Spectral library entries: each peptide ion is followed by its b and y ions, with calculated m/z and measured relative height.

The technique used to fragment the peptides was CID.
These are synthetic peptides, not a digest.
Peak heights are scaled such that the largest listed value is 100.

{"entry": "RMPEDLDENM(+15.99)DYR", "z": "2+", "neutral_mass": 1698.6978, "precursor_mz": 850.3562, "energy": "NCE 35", "MZ": [288.15, 338.18, 385.20, 429.19, 493.72, 514.24, 593.74, 600.24, 629.27, 658.26, 706.79, 714.29, 742.36, 763.30, 772.31, 843.33, 857.38, 958.36, 986.42, 1071.44, 1100.47, 1186.47, 1362.53, 1412.56, 1525.59, 1543.60], "rel_int": [2, 100, 1, 1, 2, 10, 1, 3, 80, 2, 1, 10, 6, 3, 2, 17, 35, 2, 14, 48, 2, 6, 78, 5, 2, 3], "label": ["b2", "y2", "b3", "b7^2+", "b8^2+", "b4", "y9^2+", "y4", "b5", "y10^2+", "y11^2+", "y5", "b6", "b12^2+", "y12^2+", "y6", "b7", "y7", "b8", "y8", "b9", "y9", "b11", "y11", "b12", "y12"]}

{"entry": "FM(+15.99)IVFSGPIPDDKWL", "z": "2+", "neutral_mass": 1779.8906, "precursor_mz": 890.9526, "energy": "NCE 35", "MZ": [295.11, 318.18, 408.20, 446.28, 507.26, 561.30, 654.33, 676.33, 732.37, 741.36, 743.90, 773.38, 798.39, 817.42, 825.41, 983.52, 1008.52, 1040.54, 1127.57, 1220.60, 1274.64, 1335.63, 1373.71, 1463.72, 1486.79], "rel_int": [5, 2, 8, 3, 7, 6, 5, 1, 1, 5, 1, 100, 5, 3, 28, 8, 55, 14, 15, 3, 19, 3, 9, 6, 8], "label": ["b2", "y2", "b3", "y3", "b4", "y4", "b5", "y5", "b13^2+", "b6", "y13^2+", "y6", "b7", "y14^2+", "b14^2+", "y8", "b9", "y9", "y10", "b11", "y11", "b12", "y12", "b13", "y13"]}

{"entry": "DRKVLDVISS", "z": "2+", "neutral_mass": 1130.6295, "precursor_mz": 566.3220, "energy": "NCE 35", "MZ": [193.08, 272.14, 306.17, 364.21, 400.23, 405.23, 413.74, 430.76, 470.28, 499.30, 508.81, 513.80, 520.26, 612.38, 633.35, 727.41, 826.48, 860.51, 939.56, 1026.59], "rel_int": [11, 5, 7, 14, 7, 6, 30, 1, 94, 45, 36, 100, 14, 39, 1, 30, 35, 1, 56, 1], "label": ["y2", "b2", "y3", "b6^2+", "b3", "y4", "b7^2+", "y8^2+", "b8^2+", "b4", "y9^2+", "b9^2+", "y5", "b5", "y6", "b6", "b7", "y8", "b8", "b9"]}

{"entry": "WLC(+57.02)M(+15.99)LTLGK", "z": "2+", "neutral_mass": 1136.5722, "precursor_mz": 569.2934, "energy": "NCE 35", "MZ": [204.13, 209.64, 300.17, 317.22, 418.27, 419.71, 460.20, 476.25, 531.35, 607.24, 678.39, 720.32, 821.37, 838.42, 934.45, 951.50, 991.47], "rel_int": [10, 3, 18, 10, 13, 15, 9, 4, 6, 3, 13, 4, 7, 100, 9, 10, 7], "label": ["y2", "y4^2+", "b2", "y3", "y4", "y7^2+", "b3", "y8^2+", "y5", "b4", "y6", "b5", "b6", "y7", "b7", "y8", "b8"]}

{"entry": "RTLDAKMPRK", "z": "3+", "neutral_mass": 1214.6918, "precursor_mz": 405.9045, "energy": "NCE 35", "MZ": [129.58, 266.16, 330.20, 343.20, 365.72, 371.24, 400.27, 486.27, 531.31, 535.30, 557.30, 685.40], "rel_int": [8, 2, 2, 1, 100, 2, 13, 60, 16, 3, 6, 2], "label": ["b2^2+", "y4^2+", "y5^2+", "b6^2+", "y6^2+", "b3", "y3", "b4", "y4", "b9^2+", "b5", "b6"]}